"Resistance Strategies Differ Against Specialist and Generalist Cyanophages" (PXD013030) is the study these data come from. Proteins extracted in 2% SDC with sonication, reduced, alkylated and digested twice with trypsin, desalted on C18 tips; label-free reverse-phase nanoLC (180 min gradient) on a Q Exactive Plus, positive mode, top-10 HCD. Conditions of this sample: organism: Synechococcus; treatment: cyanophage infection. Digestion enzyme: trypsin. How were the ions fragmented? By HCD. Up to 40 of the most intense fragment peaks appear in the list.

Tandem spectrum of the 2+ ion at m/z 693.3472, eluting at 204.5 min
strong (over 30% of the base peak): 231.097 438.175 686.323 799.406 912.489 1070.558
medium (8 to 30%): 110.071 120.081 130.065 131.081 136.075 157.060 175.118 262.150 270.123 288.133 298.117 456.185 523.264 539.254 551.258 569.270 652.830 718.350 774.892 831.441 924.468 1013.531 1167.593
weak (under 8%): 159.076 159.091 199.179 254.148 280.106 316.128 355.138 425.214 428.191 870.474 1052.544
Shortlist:
- EWGTLIFNYSR - secure
Calculated monoisotopic mass: 1384.6776 Da
Precursor error: +1.7 ppm
Matched intensity: 59%
Cleavages seen: 9 of 10
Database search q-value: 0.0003
Fragment annotation: 120.08 = imm F, 131.08 = int GT-CO, 136.08 = imm Y, 159.08 = int GT, 159.09 = imm W, 175.12 = y1, 262.15 = y2, 288.13 = a2, 298.12 = b2-H2O, 316.13 = b2, 355.14 = b3-H2O, 425.21 = y3, 456.19 = b4-H2O, 539.25 = y4, 569.27 = b5-H2O, 686.32 = y5, 799.41 = y6, 912.49 = y7, 1013.53 = y8, 1052.54 = y9-H2O, 1070.56 = y9